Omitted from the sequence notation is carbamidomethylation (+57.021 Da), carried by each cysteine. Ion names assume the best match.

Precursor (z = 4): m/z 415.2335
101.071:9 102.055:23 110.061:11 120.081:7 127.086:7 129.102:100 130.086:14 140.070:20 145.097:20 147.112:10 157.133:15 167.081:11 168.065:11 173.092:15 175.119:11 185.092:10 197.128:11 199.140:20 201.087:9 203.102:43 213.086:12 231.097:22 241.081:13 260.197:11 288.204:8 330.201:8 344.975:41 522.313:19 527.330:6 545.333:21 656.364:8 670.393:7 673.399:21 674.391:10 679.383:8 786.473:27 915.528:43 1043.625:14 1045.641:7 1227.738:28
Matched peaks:
129.102 y1-18
915.528 y7
1227.738 y10
786.473 y6
102.055 imm E
545.333 y4
673.399 y5
145.097 a2
522.313 y8^2+
173.092 b2
130.086 y1-17
1043.625 y8
260.197 y2
147.112 y1
101.071 imm Q
656.364 y5-17
527.330 y4-18
Match: ATEEAIKELQERLK
Reliability: 0.99
Theoretical neutral mass: 1656.9046 Da
Matched intensity: 55%
Backbone bonds with an ion: 9 of 13
Protein match: MvaT (mvaT, Q9HW86)
Residues: 9-22
Residues whose order the peaks leave open: A1-T2, A5-I6, E11-R12

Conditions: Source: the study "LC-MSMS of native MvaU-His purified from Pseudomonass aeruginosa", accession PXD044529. This sample is of Pseudomonas aeruginosa PAO1 origin. Sample conditions: strain: MPAO1 mvaU-His; material: purified MvaU-His protein (gel band). Cleaved with trypsin. Acquisition was done on Q Exactive.